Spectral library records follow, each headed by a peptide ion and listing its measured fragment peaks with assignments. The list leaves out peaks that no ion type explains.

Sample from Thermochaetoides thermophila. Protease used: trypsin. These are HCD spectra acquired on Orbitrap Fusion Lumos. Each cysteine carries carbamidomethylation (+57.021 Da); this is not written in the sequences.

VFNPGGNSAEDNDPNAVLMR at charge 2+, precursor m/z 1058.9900
    212.102[84] [internal NP]
    219.149[92] [a(2)]
    234.124[59] [internal FN-CO]
    247.144[74] [b(2)]
    262.118[146] [internal FN]
    306.159[124] [y(2)]
    326.145[111] [internal NPGG]
    361.188[48] [b(3)]
    413.175[57] [internal PGGNS]
    419.243[236] [y(3)]
    498.234[37] [b(5)-NH3]
    518.312[101] [y(4)]
    800.444[1000] [y(7)]
    869.892[46] [y(17)-H2O++]
    870.390[73] [y(17)-NH3++]
    878.899[361] [y(17)++]
    915.474[47] [y(8)]
    1029.514[191] [y(9)]
    1144.539[179] [y(10)]
    1255.573[40] [y(11)-H2O]
    1273.585[172] [y(11)]
    1344.621[115] [y(12)]
    1345.628[116] [y(12) iso1]
    1431.646[147] [y(13)]
    1602.723[42] [y(15)]
    1603.721[62] [y(15) iso1]
    1756.790[147] [y(17)]
Probability: 0.99

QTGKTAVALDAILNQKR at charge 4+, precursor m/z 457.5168
    185.128[115] [internal AL]
    186.123[60] [internal GK]
    187.071[63] [internal DA]
    199.180[43] [internal IL-CO]
    201.123[60] [internal LD-CO]
    227.175[57] [internal IL]
    229.118[107] [internal LD]
    272.160[48] [internal TAV]
    285.155[35] [b(6)-H2O++]
    300.155[352] [internal ALD]
    303.214[72] [y(2)]
    329.703[168] [y(5)++]
    343.197[38] [internal TAVA]
    371.192[119] [internal ALDA]
    386.245[127] [y(6)++]
    397.219[54] [b(4)-H2O]
    398.203[53] [b(4)-NH3]
    413.241[41] [internal LDAI]
    421.764[224] [y(7)++]
    431.272[106] [y(3)]
    453.014[75] [parent-H2O++++]
    453.264[82] [parent-NH3++++]
    470.269[40] [y(8)-H2O++]
    479.277[458] [y(8)++]
    484.266[85] [b(10)-H2O++]
    499.251[67] [b(5)-NH3]
    519.782[41] [b(11)-H2O++]
    528.289[137] [y(4)-NH3]
    535.819[241] [y(9)++]
    545.315[672] [y(4)]
    569.304[49] [b(6)-H2O]
    570.288[233] [b(6)-NH3]
    571.338[278] [y(10)++]
    620.872[58] [y(11)++]
    641.371[166] [y(5)-NH3]
    658.399[1000] [y(5)]
    668.378[35] [b(7)-H2O]
    669.358[182] [b(7)-NH3]
    706.914[35] [y(13)++]
    740.394[119] [b(8)-NH3]
    771.483[289] [y(6)]
    842.520[172] [y(7)]
    940.522[36] [y(8)-NH3]
    957.546[320] [y(8)]
    1038.558[39] [b(11)-H2O]
    1070.631[44] [y(9)]
Probability: 0.99

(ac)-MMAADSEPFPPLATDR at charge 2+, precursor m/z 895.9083
    203.084[55] [internal MA]
    290.144[18] [y(2)]
    305.098[372] [b(2)]
    308.197[23] [internal PPL]
    376.136[486] [b(3)]
    389.149[143] [internal MAAD]
    391.194[47] [y(3)]
    447.172[194] [b(4)]
    462.230[65] [y(4)]
    562.200[35] [b(5)]
    631.227[36] [b(6)-H2O]
    649.230[40] [b(6)]
    672.362[41] [y(6)]
    751.406[30] [y(7)-H2O]
    752.393[38] [y(7)-NH3]
    769.419[327] [y(7)]
    995.532[29] [y(9)-H2O]
    996.519[20] [y(9)-NH3]
    1013.540[1000] [y(9)]
    1124.565[21] [y(10)-H2O]
    1142.588[102] [y(10)]
    1229.618[102] [y(11)]
    1344.642[74] [y(12)]
    1415.681[46] [y(13)]
Probability: 0.99